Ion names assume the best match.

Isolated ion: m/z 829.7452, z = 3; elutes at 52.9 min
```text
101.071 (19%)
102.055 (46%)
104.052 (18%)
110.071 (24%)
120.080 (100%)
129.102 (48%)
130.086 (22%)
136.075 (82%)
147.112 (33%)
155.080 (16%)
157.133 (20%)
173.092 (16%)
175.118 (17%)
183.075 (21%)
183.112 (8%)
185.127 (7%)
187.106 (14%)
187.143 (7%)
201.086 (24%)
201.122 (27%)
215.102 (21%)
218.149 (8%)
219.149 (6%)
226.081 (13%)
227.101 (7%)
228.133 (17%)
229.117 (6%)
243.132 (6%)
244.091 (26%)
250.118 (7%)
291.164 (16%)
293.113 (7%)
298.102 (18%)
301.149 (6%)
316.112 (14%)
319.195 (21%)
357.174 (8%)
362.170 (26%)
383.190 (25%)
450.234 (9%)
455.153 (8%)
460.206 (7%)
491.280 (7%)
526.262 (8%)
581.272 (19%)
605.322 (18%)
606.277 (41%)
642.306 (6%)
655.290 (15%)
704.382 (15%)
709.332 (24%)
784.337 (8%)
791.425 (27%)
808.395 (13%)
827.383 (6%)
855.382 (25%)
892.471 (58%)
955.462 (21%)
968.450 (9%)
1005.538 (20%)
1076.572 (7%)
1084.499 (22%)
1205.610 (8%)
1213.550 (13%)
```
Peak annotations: 147.112 y1+ +K; 291.164 y3+ +GS; 491.280 y5+ +SL; 605.322 y6+ +N; 704.382 y7+ +V; 791.425 y8+ +S; 892.471 y9+ +T; 1005.538 y10+ +I; 1076.572 y11+ +A; 1205.610 y12+ +E; 526.262 b5+; 655.290 b6+ +E; 784.337 b7+ +E; 855.382 b8+ +A; 968.450 b9+ +I; 129.102 y1-H2O+; 130.086 y1-NH3+; 808.395 y16-NH3++; 827.383 a8+; 301.149 int. SVN; 357.174 int. NLE; 102.055 imm E
ID: PNSNLEEAINEAEAITSVNSLGSK (confidence 99%)
PTMs: none
Theoretical neutral mass: 2486.2136 Da
Mass error: +0.1 ppm
Share of listed intensity explained: 34%
Bonds covered: 15 of 23
Protein match: Endonuclease domain-containing 1 protein (ENDOD1, O94919)
Position in protein: 104-127
Protein's organism: Homo sapiens
Stretches of unproven order: P1-L5, N10-A12, S20-L21, G22-S23

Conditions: Species of origin: Homo sapiens. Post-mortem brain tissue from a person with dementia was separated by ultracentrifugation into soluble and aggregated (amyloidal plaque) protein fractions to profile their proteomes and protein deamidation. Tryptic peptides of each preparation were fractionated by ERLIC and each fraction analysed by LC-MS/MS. The sample: run type: fraction series; material: post-mortem brain tissue; clinical group: dementia; fraction: ERLIC fraction 12. These are HCD spectra.